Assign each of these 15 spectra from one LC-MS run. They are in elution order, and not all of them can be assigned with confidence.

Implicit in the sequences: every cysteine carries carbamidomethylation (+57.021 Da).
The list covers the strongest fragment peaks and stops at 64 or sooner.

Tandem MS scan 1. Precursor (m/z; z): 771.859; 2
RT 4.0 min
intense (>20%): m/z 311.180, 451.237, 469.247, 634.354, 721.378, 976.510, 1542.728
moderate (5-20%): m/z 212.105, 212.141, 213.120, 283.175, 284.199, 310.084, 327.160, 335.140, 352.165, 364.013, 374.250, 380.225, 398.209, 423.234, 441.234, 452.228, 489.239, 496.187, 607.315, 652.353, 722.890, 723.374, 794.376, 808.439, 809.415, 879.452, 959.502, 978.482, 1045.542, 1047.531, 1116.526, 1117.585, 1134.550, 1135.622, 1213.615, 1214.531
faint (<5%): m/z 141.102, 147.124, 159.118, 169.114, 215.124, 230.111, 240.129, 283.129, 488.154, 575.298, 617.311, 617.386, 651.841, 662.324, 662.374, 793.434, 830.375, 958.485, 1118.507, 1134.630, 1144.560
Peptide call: AAS(+79.97)VSAPASSPYNLK
Match probability: 0.45
Competing matches: AASVS(+79.97)APASSPYNLK (prob. 0.45)
Localization is not certain.
Marked peaks, taking the likeliest candidate: b3-H3PO4 = 212.105; b3 = 310.084; b5-H3PO4 = 398.209; b6-H3PO4 = 469.247; b5 = 496.187; y5 = 634.354; y13-H3PO4^2+ = 651.841; y6 = 721.378; y8 = 879.452; y9-H2O = 958.485; y9-NH3 = 959.502; y9 = 976.510; y10 = 1047.531

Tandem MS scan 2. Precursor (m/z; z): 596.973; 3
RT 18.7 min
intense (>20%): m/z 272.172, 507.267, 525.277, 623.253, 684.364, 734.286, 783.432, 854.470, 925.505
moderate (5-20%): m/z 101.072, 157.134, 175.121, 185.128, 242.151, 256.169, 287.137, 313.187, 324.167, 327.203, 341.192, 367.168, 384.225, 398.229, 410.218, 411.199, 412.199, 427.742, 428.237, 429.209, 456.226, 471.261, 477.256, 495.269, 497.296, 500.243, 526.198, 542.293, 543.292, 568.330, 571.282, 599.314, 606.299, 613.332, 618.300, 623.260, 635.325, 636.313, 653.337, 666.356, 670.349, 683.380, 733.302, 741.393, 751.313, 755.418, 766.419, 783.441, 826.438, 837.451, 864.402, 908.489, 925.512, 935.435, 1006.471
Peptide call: LAASQAAAVAAIQPSS(+79.97)PR
Match probability: 0.98
Marked peaks: imm Q = 101.072; a2 = 157.134; y1 = 175.121; b2 = 185.128; int. IQ = 242.151; b3 = 256.169; y2 = 272.172; int. ASQ = 287.137; int. AIQ = 313.187; y3-H3PO4 = 341.192; int. AAIQ = 384.225; b5 = 471.261; b6-NH3 = 525.277; y4 = 526.198; b6 = 542.293; b7 = 613.332; y5 = 623.253; y6-H3PO4 = 653.337; b8-H2O = 666.356; b8 = 684.364; y6-H2O = 733.302; y6-NH3 = 734.286; y6 = 751.313; b9-NH3 = 766.419; b9 = 783.432; b10-NH3 = 837.451; b10 = 854.470; y7 = 864.402; b11-NH3 = 908.489; b11 = 925.512; y8 = 935.435; y9 = 1006.471

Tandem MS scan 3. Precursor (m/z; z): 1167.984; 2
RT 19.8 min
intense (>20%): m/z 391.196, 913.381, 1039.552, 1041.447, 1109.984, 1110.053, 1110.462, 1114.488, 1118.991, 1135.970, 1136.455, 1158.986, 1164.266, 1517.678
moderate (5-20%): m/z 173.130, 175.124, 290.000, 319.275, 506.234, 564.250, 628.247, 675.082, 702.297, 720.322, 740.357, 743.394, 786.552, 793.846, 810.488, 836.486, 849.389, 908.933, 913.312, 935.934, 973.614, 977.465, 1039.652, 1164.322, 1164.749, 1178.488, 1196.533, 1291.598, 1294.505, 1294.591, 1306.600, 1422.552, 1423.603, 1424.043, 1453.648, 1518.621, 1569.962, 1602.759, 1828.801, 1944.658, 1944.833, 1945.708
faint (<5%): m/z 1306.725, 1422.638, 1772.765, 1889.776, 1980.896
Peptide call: TVFSESS(+79.97)PELHGAPM(+15.99)YDSER
Match probability: 0.60
Competing matches: T(+79.97)VFSESSPELHGAPM(+15.99)YDSER (prob. 0.15); TVFS(+79.97)ESSPELHGAPM(+15.99)YDSER (prob. 0.05); TVFSES(+79.97)SPELHGAPM(+15.99)YDSER (prob. 0.05)
Localization is not certain.
Marked peaks, taking the likeliest candidate: a2 = 173.130; y1 = 175.124; y3 = 391.196; y4 = 506.234; y12-NH3^2+ = 702.297; b7-H3PO4 = 720.322; y14-H3PO4^2+ = 793.846; y7 = 913.381; y9 = 1041.447; parent-H3PO4^2+ = 1118.991; parent-H2O^2+ = 1158.986; y10 = 1178.488; y11 = 1291.598; y13 = 1517.678; y17-H3PO4 = 1889.776

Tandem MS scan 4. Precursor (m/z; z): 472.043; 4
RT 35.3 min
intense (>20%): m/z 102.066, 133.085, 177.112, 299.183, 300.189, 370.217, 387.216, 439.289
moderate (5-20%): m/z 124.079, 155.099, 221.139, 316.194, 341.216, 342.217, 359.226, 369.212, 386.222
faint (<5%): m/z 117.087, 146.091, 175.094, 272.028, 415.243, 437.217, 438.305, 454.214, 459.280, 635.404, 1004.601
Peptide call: unknown

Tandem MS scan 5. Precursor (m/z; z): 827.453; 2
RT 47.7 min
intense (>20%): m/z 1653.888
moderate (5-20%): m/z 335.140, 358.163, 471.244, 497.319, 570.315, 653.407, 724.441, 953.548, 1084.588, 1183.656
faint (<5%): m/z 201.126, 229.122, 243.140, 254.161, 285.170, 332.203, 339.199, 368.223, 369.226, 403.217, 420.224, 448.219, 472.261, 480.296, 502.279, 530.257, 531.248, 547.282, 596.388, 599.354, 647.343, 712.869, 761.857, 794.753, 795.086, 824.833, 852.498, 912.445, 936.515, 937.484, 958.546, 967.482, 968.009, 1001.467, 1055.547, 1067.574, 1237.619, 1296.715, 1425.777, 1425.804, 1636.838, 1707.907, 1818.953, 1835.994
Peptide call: DIELVMTQAGVPRPK
Match probability: 0.99
Marked peaks: a2 = 201.126; b2 = 229.122; b3 = 358.163; b4 = 471.244; y4-NH3 = 480.296; y4 = 497.319; b5 = 570.315; y5 = 596.388; y6 = 653.407; y7 = 724.441; y8 = 852.498; b8-H2O = 912.445; y9-NH3 = 936.515; y9 = 953.548; y10-NH3 = 1067.574; y10 = 1084.588; y11 = 1183.656; b12-NH3 = 1237.619; y13 = 1425.777; parent = 1653.888

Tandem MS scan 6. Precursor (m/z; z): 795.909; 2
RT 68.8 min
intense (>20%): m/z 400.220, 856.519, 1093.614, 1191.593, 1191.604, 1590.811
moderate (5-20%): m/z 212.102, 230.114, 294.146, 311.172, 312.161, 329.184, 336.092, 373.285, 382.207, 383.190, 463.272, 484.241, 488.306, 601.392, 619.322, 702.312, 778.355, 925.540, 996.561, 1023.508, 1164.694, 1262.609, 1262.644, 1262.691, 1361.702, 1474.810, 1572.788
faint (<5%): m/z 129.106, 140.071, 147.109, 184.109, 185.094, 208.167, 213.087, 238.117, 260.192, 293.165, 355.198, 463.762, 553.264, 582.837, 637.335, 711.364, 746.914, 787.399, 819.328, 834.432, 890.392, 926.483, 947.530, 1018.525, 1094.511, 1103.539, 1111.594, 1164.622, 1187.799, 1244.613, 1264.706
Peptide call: QTVAPAS(+79.97)PSALDLIK
Match probability: 0.99
Marked peaks: int. PS = 185.094; b2-H2O = 212.102; b2-NH3 = 213.087; b2 = 230.114; y2 = 260.192; b3-H2O = 311.172; b3-NH3 = 312.161; b3 = 329.184; y3 = 373.285; b4-H2O = 382.207; b4-NH3 = 383.190; b4 = 400.220; y9-H3PO4^2+ = 463.272; int. PSALD = 484.241; y4 = 488.306; y12-H3PO4^2+ = 582.837; y5 = 601.392; b7-H3PO4 = 637.335; parent-H3PO4^2+ = 746.914; parent-NH3^2+ = 787.399; y8 = 856.519; y9-H3PO4 = 925.540; y10-H3PO4 = 996.561; y9 = 1023.508; y11-H3PO4 = 1093.614; y11 = 1191.604; y12-H2O = 1244.613; y12 = 1262.644; y13 = 1361.702; parent = 1590.811

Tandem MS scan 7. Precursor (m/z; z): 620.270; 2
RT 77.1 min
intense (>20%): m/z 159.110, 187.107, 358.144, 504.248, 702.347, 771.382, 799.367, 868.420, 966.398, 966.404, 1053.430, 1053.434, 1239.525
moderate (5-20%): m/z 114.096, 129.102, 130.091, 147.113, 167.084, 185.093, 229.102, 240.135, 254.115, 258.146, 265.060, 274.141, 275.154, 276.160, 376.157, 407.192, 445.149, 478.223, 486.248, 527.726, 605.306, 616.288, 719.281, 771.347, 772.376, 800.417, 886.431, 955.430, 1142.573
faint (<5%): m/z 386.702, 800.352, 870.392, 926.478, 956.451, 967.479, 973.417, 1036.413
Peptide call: SVSPS(+79.97)PTPMEK
Match probability: 0.98
Marked peaks: y1-H2O = 129.102; y1 = 147.113; a2 = 159.110; int. SP = 185.093; b2 = 187.107; int. PM = 229.102; y2-H2O = 258.146; int. PS(+79.97) = 265.060; b3 = 274.141; int. PME = 358.144; y3 = 407.192; y4 = 504.248; y6 = 702.347; y8-H3PO4 = 868.420; y8 = 966.398; y9-NH3 = 1036.413; y9 = 1053.434; parent = 1239.525

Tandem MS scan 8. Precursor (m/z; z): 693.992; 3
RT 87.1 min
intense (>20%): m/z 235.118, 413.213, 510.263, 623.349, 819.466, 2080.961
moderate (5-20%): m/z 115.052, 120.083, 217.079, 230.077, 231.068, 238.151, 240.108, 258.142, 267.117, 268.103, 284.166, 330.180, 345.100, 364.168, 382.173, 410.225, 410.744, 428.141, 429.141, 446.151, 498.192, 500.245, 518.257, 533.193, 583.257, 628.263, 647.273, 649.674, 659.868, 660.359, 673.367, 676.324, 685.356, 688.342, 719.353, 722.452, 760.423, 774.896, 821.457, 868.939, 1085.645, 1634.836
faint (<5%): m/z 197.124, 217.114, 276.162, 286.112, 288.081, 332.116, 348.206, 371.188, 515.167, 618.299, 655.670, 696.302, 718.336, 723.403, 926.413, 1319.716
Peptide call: GGDDTSIFS(+79.97)TSLPVLPHEK
Match probability: 0.35
Competing matches: GGDDTSIFSTS(+79.97)LPVLPHEK (prob. 0.30); GGDDTSIFST(+79.97)SLPVLPHEK (prob. 0.25); GGDDTS(+79.97)IFSTSLPVLPHEK (prob. 0.10)
Localization is not certain.
Marked peaks, taking the likeliest candidate: b2 = 115.052; imm F = 120.083; b3 = 230.077; int. PH = 235.118; y2-H2O = 258.142; int. GDD = 288.081; b4 = 345.100; y3 = 413.213; b5-H2O = 428.141; b5 = 446.151; y4 = 510.263; b6-H2O = 515.167; b6 = 533.193; y5 = 623.349; b7-H2O = 628.263; int. PVLPHE = 673.367; y7 = 819.466; y14 = 1634.836

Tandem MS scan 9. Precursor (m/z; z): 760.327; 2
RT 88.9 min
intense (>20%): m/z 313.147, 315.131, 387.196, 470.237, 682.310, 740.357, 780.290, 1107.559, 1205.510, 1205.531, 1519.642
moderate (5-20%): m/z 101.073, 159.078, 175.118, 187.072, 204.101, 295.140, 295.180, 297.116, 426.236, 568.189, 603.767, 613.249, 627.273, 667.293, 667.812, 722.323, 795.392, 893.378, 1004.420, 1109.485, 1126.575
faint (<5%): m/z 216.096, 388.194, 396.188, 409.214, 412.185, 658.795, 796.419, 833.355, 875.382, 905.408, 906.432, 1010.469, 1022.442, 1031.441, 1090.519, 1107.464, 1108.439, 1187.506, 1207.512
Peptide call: DAQPSQIPDT(+79.97)PDR
Match probability: 0.99
Marked peaks: a2 = 159.078; y1 = 175.118; b2 = 187.072; int. SQ = 216.096; b3-H2O = 297.116; b3 = 315.131; y3 = 387.196; b4 = 412.185; int. PSQI = 426.236; y4-H3PO4 = 470.237; b6 = 627.273; y11^2+ = 667.293; y6-H3PO4 = 682.310; b7 = 740.357; y6 = 780.290; y7-H3PO4 = 795.392; y7-H2O = 875.382; y7 = 893.378; y8-NH3 = 1004.420; y10-H3PO4 = 1107.559; y10-H2O = 1187.506; y10 = 1205.510; parent = 1519.642

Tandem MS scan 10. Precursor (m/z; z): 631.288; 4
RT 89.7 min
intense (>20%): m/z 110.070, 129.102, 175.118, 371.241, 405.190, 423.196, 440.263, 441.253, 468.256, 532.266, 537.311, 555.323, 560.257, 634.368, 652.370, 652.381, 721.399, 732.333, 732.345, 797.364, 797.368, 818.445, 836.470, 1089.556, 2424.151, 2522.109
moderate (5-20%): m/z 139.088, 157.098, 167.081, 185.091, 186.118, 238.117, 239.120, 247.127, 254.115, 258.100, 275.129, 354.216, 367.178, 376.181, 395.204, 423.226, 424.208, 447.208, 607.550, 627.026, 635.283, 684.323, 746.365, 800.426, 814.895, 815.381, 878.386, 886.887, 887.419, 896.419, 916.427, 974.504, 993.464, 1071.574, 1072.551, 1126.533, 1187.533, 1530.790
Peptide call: (+42.01)-AATHHPAS(+79.97)PTGGKPSSPSPPS(+79.97)PVR
Match probability: 0.55
Competing matches: (+42.01)-AATHHPASPT(+79.97)GGKPSSPSPPS(+79.97)PVR (prob. 0.30); another sequence or form (prob. 0.15)
Localization is not certain.
Marked peaks, taking the likeliest candidate: imm H = 110.070; a2 = 157.098; b2-H2O = 167.081; y1 = 175.118; b2 = 185.091; y3-NH3 = 354.216; y3 = 371.241; a4 = 395.204; b4-H2O = 405.190; b4 = 423.196; y4-H3PO4 = 440.263; int. ATHH = 447.208; y5-H3PO4 = 537.311; b5 = 560.257; parent-NH3^4+ = 627.026; y6-H3PO4 = 634.368; y5 = 635.283; y7-H3PO4 = 721.399; y6 = 732.345; b8-H3PO4 = 797.368; y8-H3PO4 = 818.445; b18-H2O^2+ = 886.887; y8 = 916.427; y11-H3PO4 = 1089.556; y11 = 1187.533; parent = 2522.109

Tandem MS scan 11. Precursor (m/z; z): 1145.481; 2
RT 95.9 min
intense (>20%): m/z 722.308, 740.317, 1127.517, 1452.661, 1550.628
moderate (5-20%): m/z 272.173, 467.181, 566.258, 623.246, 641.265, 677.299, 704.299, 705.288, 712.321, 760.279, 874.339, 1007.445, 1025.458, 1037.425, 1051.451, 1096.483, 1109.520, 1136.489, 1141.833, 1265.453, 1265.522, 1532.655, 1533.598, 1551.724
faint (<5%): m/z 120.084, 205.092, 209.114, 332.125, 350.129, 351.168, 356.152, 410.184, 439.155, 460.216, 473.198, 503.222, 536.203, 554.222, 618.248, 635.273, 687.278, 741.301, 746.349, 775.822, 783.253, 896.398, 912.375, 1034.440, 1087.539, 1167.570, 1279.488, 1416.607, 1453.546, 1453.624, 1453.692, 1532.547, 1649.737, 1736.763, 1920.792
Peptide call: GFFDSSVPSTPMYNSSFS(+79.97)PR
Match probability: 0.65
Competing matches: GFFDSSVPSTPMYNSS(+79.97)FSPR (prob. 0.15); GFFDSSVPSTPMYNS(+79.97)SFSPR (prob. 0.05)
Localization is not certain.
Marked peaks, taking the likeliest candidate: imm F = 120.084; y2 = 272.173; b5 = 554.222; b6-H2O = 623.246; b6 = 641.265; int. PSTPMY = 677.299; b7-H2O = 722.308; b7 = 740.317; y13^2+ = 775.822; y7 = 874.339; y16^2+ = 912.375; b10-H2O = 1007.445; b10 = 1025.458; y18-H2O^2+ = 1034.440; y8 = 1037.425; parent-H3PO4^2+ = 1096.483; parent-H2O^2+ = 1136.489; y10 = 1265.522; b13 = 1416.607; y13-H3PO4 = 1452.661; y13-NH3 = 1533.598; y13 = 1550.628; y14-H3PO4 = 1551.724; y15 = 1736.763; b18-H3PO4 = 1920.792

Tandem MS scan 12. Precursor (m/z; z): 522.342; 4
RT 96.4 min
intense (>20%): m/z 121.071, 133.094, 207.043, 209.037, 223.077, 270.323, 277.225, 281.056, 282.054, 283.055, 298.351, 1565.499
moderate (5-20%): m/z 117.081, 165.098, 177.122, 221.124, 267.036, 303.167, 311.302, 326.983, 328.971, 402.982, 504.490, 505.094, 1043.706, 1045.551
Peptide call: no confident match

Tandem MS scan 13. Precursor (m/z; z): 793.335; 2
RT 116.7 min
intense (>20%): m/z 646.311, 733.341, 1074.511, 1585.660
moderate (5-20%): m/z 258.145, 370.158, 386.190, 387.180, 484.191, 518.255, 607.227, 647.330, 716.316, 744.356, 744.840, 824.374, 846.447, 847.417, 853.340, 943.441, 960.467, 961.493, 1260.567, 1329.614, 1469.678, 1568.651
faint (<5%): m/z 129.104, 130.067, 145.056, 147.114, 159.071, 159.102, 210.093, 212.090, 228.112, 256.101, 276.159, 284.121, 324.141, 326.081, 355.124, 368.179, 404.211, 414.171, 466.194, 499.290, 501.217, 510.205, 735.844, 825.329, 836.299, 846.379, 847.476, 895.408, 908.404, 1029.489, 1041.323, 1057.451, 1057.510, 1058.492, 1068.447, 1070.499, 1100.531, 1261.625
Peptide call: GTS(+79.97)WNNLSGANQEK
Match probability: 0.95
Marked peaks: y1 = 147.114; y2-H2O = 258.145; y2 = 276.159; b3 = 326.081; y3-NH3 = 387.180; y3 = 404.211; b4-H3PO4 = 414.171; y4 = 518.255; y6 = 646.311; y7-NH3 = 716.316; y7 = 733.341; parent-H3PO4^2+ = 744.356; a7 = 825.329; b7-NH3 = 836.299; y8 = 846.447; b7 = 853.340; y9-NH3 = 943.441; y9 = 960.467; y10-NH3 = 1057.510; y10 = 1074.511; y12-H3PO4 = 1329.614; parent = 1585.660

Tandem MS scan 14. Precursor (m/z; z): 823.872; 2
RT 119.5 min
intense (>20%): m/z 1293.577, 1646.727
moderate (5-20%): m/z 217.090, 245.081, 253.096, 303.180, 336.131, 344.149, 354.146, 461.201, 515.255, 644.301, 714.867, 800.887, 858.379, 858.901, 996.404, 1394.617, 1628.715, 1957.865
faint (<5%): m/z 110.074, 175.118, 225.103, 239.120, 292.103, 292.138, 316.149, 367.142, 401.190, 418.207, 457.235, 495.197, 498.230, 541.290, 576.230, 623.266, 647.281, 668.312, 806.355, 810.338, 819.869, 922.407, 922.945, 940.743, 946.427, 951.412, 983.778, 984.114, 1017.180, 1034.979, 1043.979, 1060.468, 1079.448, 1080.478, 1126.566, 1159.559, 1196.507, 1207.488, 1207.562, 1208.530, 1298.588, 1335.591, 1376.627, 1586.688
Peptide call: DHTPTVWYADNGDR
Match probability: 0.90
Marked peaks: imm H = 110.074; y1 = 175.118; b2 = 253.096; b3-H2O = 336.131; b3 = 354.146; y4 = 461.201; y5 = 576.230; y6 = 647.281; y7 = 810.338; y8 = 996.404; y11 = 1293.577; y12-H2O = 1376.627; y12 = 1394.617

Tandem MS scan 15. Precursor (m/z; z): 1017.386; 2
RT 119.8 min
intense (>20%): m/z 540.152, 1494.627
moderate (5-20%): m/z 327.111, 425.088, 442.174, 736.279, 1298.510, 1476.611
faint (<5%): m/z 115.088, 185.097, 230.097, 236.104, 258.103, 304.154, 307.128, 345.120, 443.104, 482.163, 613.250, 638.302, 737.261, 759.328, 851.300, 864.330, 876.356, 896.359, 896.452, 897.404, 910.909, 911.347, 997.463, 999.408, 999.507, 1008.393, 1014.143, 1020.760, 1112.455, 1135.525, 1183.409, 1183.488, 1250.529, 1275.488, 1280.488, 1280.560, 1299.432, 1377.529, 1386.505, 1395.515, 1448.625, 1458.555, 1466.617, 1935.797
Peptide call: EDDASIQHTDADPVPCS(+79.97)P
Match probability: 0.90
Marked peaks: y3-H3PO4 = 345.120; y3-H2O = 425.088; y4-H3PO4 = 442.174; y3 = 443.104; y4 = 540.152; b6-H2O = 613.250; y6-H3PO4 = 638.302; y6 = 736.279; b7 = 759.328; y7 = 851.300; b16^2+ = 876.356; b8 = 896.359; parent-H2O^2+ = 1008.393; b10 = 1112.455; b11 = 1183.488; y11 = 1275.488; b12-H2O = 1280.488; b12 = 1298.510; b13-H2O = 1377.529; y12-NH3 = 1386.505; b14-H2O = 1476.611; b14 = 1494.627

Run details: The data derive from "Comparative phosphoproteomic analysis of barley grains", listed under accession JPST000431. Experimental condition: organism: Hordeum vulgare; material: seed embryo; extract: phosphopeptide enrichment (HAMMOC). Peptides were produced with trypsin as the protease. Data acquired on TripleTOF 5600.